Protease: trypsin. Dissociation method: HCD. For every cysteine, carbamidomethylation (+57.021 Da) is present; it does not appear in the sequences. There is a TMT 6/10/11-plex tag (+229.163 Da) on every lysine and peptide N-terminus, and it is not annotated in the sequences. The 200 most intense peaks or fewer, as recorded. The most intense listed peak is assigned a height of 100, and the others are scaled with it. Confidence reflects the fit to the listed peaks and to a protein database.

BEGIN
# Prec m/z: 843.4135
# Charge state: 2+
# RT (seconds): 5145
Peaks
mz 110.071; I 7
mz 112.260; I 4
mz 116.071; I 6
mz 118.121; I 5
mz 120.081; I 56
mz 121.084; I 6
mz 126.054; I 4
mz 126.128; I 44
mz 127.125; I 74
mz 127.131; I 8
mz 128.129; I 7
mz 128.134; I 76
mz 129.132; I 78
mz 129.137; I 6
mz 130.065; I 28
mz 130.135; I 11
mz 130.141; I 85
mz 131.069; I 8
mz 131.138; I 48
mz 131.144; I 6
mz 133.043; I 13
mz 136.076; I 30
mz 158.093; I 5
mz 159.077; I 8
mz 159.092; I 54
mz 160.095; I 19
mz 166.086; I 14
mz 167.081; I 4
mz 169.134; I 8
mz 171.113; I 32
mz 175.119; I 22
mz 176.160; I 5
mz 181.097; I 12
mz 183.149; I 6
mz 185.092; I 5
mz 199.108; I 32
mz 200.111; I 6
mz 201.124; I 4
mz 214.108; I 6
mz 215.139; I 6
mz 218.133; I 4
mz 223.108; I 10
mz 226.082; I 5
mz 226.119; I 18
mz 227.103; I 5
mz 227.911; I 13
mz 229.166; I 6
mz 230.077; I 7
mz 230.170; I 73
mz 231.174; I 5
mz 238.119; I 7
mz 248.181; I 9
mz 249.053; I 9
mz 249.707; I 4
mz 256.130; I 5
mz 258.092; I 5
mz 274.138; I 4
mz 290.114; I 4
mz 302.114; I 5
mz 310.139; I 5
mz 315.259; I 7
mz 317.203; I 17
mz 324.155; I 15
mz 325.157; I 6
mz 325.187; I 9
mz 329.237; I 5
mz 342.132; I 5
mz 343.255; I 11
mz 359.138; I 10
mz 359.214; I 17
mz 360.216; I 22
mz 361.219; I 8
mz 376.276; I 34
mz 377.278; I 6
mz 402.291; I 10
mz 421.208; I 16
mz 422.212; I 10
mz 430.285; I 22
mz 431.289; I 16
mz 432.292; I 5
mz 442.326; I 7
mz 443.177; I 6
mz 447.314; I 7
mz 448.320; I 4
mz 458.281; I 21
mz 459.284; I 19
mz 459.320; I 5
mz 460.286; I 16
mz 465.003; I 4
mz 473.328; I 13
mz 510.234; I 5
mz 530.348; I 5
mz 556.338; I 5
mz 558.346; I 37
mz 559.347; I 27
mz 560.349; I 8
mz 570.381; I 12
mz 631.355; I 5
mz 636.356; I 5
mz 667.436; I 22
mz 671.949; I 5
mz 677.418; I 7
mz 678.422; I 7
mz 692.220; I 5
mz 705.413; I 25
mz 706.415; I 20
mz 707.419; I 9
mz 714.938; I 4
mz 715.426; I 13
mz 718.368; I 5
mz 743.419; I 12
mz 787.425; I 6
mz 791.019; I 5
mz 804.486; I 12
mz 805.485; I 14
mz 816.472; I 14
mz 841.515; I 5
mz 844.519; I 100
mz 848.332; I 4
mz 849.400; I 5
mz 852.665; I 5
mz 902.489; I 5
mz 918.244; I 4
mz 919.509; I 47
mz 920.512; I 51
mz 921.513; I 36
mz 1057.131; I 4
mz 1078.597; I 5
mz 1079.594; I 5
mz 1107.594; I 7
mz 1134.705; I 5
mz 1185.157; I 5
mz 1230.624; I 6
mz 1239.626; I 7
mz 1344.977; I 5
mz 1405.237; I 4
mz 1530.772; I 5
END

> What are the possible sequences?
  SIQFVDWCPTGF 99%

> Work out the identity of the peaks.
120.081 (Imm-F) | 121.084 (Imm-F 13C) | 126.128 (reporter ion) | 127.125 (reporter ion) | 127.131 (reporter ion) | 128.129 (reporter ion) | 128.134 (reporter ion) | 129.132 (reporter ion) | 129.137 (reporter ion) | 130.135 (reporter ion) | 130.141 (reporter ion) | 131.138 (reporter ion) | 131.144 (reporter ion) | 133.043 (Imm-C(cam)) | 159.092 (Imm-W) | 166.086 (y1+) | 223.108 (y2+) | 230.170 (tag ion) | 231.174 (tag ion 13C) | 238.119 (PTG-H2O internal) | 256.130 (PTG internal) | 317.203 (b1+) | 324.155 (y3+) | 325.157 (y3+ 13C) | 359.138 (CPT internal) | 402.291 (a2+) | 421.208 (y4+) | 422.212 (y4+ 13C) | 430.285 (b2+) | 530.348 (a3+) | 558.346 (b3+) | 559.347 (b3+ 13C) | 560.349 (b3+ 13C2) | 677.418 (a4+) | 705.413 (b4+) | 706.415 (b4+ 13C) | 707.419 (b4+ 13C2) | 804.486 (b5+) | 902.489 (b6-NH3+) | 919.509 (b6+) | 920.512 (b6+ 13C) | 921.513 (b6+ 13C2)

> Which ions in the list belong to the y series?
y1, y2, y3 and y4.